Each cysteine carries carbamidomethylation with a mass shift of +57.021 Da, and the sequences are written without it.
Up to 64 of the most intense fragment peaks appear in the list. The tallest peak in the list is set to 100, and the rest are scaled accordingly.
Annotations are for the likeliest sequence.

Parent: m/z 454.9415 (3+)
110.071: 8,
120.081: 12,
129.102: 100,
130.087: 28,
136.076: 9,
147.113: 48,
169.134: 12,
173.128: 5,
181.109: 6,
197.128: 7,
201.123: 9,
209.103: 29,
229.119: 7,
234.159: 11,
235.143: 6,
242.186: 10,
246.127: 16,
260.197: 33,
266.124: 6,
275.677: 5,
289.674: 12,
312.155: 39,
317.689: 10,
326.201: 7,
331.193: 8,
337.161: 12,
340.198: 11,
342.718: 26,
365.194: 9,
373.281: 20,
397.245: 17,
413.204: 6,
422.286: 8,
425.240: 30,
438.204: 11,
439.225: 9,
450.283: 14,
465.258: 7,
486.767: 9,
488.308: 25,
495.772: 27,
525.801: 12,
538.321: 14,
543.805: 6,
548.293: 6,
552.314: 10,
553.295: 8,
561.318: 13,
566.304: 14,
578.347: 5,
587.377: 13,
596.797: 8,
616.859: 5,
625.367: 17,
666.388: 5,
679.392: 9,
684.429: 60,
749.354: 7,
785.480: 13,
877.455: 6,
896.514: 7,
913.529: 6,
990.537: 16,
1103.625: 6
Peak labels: {"y1-H2O": 129.102, "y6": 684.429, "y1": 147.113, "int. PVD": 312.155, "y2": 260.197, "int. PVDI": 425.240, "int. AH": 209.103, "y1-NH3": 130.087, "b9++": 495.772, "y6++": 342.718, "y4": 488.308, "y3": 373.281, "y11++": 625.367, "b9": 990.537, "int. PVDIL": 538.321, "b4": 450.283, "y5": 587.377, "y7": 785.480, "y10++": 561.318, "y9++": 525.801, "int. AHQ": 337.161, "b5++": 289.674, "int. PV-CO": 169.134, "b6++": 340.198, "b2": 242.186, "b10++": 552.314, "int. DI-CO": 201.123, "b9-H2O++": 486.767, "b6": 679.392, "immonium H": 110.071, "a4": 422.286, "b6-H2O++": 331.193, "int. KAHQ": 465.258, "int. PV": 197.128, "y8-NH3": 896.514, "int. DI": 229.119, "int. HQ": 266.124, "b10": 1103.625, "int. TPVD": 413.204, "y8": 913.529, "b10-NH3++": 543.805, "int. AH-CO": 181.109, "y11-NH3++": 616.859, "b5": 578.347}
Top hit: LKAHQTPVDILK (0.99)
Molecular formula: C62H107N17O17; Neutral mass: 1361.803 Da

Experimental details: Conditions of this sample: run type: standard. Tandem mass spectra were obtained by HCD. The peptides are synthetic standards.